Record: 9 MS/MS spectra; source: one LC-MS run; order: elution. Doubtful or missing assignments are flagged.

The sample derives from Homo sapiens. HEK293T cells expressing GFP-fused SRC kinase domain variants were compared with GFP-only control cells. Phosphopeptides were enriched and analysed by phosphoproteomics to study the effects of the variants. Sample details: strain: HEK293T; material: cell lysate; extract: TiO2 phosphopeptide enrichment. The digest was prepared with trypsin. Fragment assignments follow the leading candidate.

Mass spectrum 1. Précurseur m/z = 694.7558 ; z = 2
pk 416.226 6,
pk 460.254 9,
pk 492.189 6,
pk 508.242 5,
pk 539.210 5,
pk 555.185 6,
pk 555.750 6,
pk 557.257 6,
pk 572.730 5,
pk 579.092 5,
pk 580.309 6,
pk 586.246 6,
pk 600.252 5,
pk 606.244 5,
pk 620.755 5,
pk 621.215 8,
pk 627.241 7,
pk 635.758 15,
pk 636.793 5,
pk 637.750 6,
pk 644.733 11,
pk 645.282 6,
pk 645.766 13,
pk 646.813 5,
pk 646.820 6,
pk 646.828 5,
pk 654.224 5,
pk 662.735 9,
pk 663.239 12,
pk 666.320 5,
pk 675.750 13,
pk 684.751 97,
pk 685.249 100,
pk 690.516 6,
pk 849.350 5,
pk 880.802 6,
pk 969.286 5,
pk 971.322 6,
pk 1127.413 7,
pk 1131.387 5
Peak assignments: 627.241 [y5], 971.322 [y8], 1127.413 [y10], 645.766 [prec-H3PO4++]
Best match: TC(cam)GVNDDES(ph)PSK
Probability: 0.60
Other candidates: TC(cam)GVNDDESPS(ph)K, 0.25
Organism: Homo sapiens

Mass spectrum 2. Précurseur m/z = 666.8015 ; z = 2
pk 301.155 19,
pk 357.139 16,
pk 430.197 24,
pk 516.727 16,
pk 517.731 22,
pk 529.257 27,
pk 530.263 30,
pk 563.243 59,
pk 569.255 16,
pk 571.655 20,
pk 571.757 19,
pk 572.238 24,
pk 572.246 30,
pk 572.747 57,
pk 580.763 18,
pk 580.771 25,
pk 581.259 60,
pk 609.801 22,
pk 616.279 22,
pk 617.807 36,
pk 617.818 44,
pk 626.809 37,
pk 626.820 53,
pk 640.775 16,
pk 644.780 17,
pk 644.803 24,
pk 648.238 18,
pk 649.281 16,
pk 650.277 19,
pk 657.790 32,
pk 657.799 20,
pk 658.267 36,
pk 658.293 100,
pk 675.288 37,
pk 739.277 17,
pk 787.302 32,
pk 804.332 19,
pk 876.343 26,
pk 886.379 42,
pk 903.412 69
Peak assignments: 675.288 [y4], 804.332 [y5], 903.412 [y6], 516.727 [y7++], 580.763 [y8++], 616.279 [y9++], 301.155 [b3], 430.197 [b4], 529.257 [b5], 658.293 [b6], 658.267 [y4-NH3], 787.302 [y5-NH3], 886.379 [y6-NH3], 571.757 [y8-H2O++], 572.246 [y8-NH3++], 617.818 [prec-H3PO4++], 657.799 [prec-H2O++]
Best match: TAQEVETY(ph)RR
Probability: 0.99
Matched intensity: 47%
Organism: Homo sapiens

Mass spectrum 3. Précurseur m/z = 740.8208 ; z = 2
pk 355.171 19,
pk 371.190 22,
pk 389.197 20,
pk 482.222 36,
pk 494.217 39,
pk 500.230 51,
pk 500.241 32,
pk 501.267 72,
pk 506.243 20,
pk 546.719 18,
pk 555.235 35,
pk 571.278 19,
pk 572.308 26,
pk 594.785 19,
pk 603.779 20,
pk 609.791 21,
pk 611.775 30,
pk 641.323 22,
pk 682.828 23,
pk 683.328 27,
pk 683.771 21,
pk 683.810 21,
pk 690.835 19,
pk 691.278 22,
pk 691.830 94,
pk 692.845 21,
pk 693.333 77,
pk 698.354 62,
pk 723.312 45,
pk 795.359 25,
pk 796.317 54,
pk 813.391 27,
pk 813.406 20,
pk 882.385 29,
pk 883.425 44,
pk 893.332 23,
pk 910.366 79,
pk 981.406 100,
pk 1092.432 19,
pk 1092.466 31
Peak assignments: 501.267 [y5], 572.308 [y6], 796.317 [y8], 910.366 [y9], 981.406 [y10], 555.235 [y11++], 611.775 [y12++], 500.230 [b4], 571.278 [b5], 641.323 [y7-H3PO4], 698.354 [y8-H3PO4], 893.332 [y9-NH3], 883.425 [y10-H3PO4], 1092.432 [y11-NH3], 506.243 [y11-H3PO4++], 546.719 [y11-NH3++], 482.222 [b4-H2O], 882.385 [b9-H3PO4], 691.830 [prec-H3PO4++], 371.190 [internal-ELQ]
Best match: EELQANGS(ph)APAADK
Probability: 0.99
Matched intensity: 61%
Organism: Homo sapiens

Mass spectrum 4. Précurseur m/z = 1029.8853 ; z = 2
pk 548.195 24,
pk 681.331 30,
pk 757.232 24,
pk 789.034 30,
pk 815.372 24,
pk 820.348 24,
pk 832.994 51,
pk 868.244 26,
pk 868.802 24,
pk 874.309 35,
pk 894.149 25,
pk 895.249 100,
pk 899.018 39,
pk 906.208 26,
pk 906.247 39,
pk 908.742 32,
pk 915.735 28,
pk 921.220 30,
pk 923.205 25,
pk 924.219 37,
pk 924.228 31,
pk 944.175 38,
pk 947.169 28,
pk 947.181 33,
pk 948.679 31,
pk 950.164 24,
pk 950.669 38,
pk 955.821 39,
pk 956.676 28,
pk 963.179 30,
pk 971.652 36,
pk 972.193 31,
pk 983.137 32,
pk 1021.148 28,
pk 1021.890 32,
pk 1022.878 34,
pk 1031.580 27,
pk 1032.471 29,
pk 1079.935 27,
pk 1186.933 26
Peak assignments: 681.331 [y5], 548.195 [b4]
Best match: WC(cam)NSGS(ph)QEEGYSQYQR
Probability: 0.35
Other candidates: WC(cam)NSGSQEEGY(ph)SQYQR, 0.10; WC(cam)NSGSQEEGYS(ph)QYQR, 0.10

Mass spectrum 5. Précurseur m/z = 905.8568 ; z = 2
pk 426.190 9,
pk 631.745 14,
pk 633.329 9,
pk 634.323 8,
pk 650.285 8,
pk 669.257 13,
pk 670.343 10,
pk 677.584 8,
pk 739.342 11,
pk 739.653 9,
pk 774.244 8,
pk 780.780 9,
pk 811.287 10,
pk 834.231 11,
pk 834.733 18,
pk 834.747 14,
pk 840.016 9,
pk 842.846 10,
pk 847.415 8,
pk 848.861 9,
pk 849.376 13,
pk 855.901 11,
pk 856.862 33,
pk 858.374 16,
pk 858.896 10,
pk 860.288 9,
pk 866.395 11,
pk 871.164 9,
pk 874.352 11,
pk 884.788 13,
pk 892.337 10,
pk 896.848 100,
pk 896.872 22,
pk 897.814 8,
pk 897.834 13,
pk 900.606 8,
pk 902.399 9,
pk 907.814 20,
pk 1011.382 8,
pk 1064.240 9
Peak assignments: 633.329 [y5], 1011.382 [b8], 856.862 [prec-H3PO4++], 896.848 [prec-H2O++]
Best match: EIKC(cam)S(ph)PSES(ph)PLM(ox)EK
Probability: 0.50
Other candidates: EIKC(cam)SPS(ph)ES(ph)PLM(ox)EK, 0.05

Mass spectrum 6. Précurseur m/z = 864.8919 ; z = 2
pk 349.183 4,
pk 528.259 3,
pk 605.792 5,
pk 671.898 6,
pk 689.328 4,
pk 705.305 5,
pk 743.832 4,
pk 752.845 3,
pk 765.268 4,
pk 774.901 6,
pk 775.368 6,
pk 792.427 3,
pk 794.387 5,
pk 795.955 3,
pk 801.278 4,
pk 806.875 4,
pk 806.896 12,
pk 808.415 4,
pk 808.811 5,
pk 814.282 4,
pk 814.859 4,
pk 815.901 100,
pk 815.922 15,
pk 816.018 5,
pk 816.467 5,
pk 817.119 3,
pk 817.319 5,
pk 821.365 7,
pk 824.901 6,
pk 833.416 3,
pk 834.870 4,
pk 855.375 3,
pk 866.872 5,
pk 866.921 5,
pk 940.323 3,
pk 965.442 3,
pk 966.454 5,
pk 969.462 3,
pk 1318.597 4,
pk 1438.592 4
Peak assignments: 349.183 [y3], 833.416 [y7], 689.328 [y11++], 528.259 [b9-H3PO4++], 815.901 [prec-H3PO4++]
Best match: ALS(ph)RQEMQEVQSSR
Probability: 0.90
Matched intensity: 40%
Organism: Homo sapiens

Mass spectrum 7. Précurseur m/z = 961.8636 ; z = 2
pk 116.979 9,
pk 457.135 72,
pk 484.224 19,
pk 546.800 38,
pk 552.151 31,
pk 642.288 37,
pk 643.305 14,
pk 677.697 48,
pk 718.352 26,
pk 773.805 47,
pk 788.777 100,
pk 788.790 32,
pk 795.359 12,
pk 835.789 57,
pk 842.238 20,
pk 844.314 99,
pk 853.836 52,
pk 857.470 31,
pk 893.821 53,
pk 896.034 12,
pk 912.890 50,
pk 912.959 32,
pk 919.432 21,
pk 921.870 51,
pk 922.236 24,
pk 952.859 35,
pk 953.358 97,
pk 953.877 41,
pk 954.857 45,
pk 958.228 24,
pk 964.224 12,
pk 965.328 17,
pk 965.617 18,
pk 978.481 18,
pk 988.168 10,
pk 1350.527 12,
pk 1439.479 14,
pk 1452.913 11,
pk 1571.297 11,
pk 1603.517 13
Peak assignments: 1439.479 [y10], 788.777 [y11++], 484.224 [b4], 642.288 [b6], 1603.517 [b12-NH3], 912.890 [prec-H3PO4++], 952.859 [prec-H2O++], 953.358 [prec-NH3++]
Best match: FAQHGTFEY(ph)EY(ph)SQR
Probability: 0.45
Other candidates: FAQHGTFEYEY(ph)S(ph)QR, 0.10

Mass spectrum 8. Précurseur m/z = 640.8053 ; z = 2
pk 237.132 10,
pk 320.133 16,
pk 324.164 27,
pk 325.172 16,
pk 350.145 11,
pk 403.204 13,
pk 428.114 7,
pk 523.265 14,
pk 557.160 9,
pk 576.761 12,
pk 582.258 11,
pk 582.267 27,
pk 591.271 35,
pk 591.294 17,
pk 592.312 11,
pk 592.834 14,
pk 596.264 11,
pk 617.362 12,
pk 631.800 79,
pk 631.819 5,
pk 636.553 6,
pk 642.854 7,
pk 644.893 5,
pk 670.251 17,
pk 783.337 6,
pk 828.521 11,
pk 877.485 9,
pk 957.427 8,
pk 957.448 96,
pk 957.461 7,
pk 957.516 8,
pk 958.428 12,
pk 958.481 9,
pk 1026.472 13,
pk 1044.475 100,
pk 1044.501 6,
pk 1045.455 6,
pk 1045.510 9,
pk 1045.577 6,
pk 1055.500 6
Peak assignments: 617.362 [y5], 957.448 [y7], 1044.475 [y8], 591.271 [y9++], 237.132 [b2], 324.164 [b3], 1026.472 [y8-H2O], 582.267 [y9-H2O++], 403.204 [b4-H2O], 631.800 [prec-H2O++], 670.251 [internal-PY(ph)EIS], 783.337 [internal-PY(ph)EISI]
Best match: VHSPY(ph)EISIR
Probability: 0.90
Matched intensity: 62%
Organism: Homo sapiens

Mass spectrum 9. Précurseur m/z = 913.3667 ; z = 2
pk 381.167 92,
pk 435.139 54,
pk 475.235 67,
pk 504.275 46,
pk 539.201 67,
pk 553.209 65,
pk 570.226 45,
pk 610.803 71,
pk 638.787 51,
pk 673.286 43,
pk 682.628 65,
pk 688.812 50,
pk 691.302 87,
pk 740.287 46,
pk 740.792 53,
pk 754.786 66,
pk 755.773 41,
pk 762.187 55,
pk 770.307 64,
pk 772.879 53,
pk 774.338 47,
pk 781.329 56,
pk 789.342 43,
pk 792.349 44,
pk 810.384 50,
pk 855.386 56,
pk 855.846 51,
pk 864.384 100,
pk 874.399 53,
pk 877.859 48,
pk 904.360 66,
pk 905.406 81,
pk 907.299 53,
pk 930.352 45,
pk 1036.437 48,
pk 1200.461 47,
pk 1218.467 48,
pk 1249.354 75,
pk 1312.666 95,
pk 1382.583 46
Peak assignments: 475.235 [y4], 1218.467 [y10], 740.287 [y13++], 877.859 [y16++], 1200.461 [y10-H2O], 691.302 [b8-H2O], 792.349 [b9-H2O], 1382.583 [b14-H3PO4], 864.384 [prec-H3PO4++], 904.360 [prec-H2O++], 740.792 [y13++ M+1]
Best match: AAGFSSSTTS(ph)TSWEGNR
Probability: 0.30
Other candidates: AAGFSSSTTST(ph)SWEGNR, 0.25; AAGFSSSTTSTS(ph)WEGNR, 0.25